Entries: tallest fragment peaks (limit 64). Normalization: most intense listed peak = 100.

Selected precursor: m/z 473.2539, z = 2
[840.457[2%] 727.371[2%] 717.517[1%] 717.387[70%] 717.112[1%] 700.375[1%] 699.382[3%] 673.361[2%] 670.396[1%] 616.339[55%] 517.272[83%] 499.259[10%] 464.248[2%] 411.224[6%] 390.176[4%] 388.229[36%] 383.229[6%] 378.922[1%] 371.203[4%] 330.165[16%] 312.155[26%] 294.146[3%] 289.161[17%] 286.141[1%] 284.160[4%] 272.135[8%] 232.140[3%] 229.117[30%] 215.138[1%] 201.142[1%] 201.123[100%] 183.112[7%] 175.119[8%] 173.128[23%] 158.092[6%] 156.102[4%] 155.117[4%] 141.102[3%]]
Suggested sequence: DLTVEVGGR
Probability correct: 99%
Modifications: none
Calculated monoisotopic mass: 944.4927 Da
Bond coverage: 7 of 8
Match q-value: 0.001
Explained peaks: 158.092 is y1-NH3, 175.119 is y1, 201.123 is a2, 215.138 is internal LT, 229.117 is b2, 232.140 is y2, 272.135 is y3-NH3, 286.141 is internal EVG, 289.161 is y3, 312.155 is b3-H2O, 330.165 is b3, 371.203 is y4-NH3, 388.229 is y4, 411.224 is b4-H2O, 464.248 is prec-H2O++, 499.259 is y5-H2O, 517.272 is y5, 616.339 is y6, 699.382 is y7-H2O, 717.387 is y7

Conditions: Anaerobic 10-day cultures pelleted; PreOmics iST kit lysis, sonication, Trypsin/LysC digestion; 100 µg loaded. Label-free DDA on Q Exactive with nano- or micro-flow C18 LC, positive mode, HCD top-12/top-10. Peptides were generated by digestion with trypsin. Precursors were fragmented using HCD; instrument: Q Exactive.